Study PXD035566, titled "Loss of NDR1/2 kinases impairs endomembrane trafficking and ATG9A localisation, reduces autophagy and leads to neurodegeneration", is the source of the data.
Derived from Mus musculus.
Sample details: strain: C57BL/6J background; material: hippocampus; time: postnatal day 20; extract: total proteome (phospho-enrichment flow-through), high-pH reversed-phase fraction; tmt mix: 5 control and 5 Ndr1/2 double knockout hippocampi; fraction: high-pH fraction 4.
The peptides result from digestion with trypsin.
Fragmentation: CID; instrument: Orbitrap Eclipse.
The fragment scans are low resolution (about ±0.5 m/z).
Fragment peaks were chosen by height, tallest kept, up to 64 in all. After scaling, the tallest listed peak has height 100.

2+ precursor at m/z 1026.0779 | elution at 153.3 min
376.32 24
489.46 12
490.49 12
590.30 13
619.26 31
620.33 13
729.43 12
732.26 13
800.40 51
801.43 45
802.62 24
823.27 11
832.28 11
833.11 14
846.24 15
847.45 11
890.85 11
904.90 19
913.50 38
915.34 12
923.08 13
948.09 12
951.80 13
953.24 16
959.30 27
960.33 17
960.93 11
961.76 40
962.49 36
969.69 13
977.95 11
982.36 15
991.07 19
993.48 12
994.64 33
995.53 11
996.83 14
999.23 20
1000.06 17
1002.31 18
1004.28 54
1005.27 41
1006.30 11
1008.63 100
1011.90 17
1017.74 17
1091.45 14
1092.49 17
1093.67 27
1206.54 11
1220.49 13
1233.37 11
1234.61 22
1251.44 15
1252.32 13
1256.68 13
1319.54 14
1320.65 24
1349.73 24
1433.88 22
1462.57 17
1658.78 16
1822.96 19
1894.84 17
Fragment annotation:
376.32  y1
489.46  y2
590.30  y3
832.28  y5
961.76  y6
1092.49  y7
1319.54  y9
490.49  b2
619.26  b3
732.26  b4
846.24  b5
1658.78  b12-NH3
620.33  b3 isotope
Peptide candidates:
* [TMT6plex]-PYEINLMEELTLK[TMT6plex] (confidence 99%)
Molecular formula: C88[13C]8H157N17[15N]2O27S | Theoretical neutral mass: 2050.1426 Da | Error: -0.7 ppm | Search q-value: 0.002 | Protein: Probable ATP-dependent RNA helicase DDX6 (Ddx6, P54823) | Location: 295-307 | Organism: Mus musculus | Order taken from the database: P1-Y2, E9-L10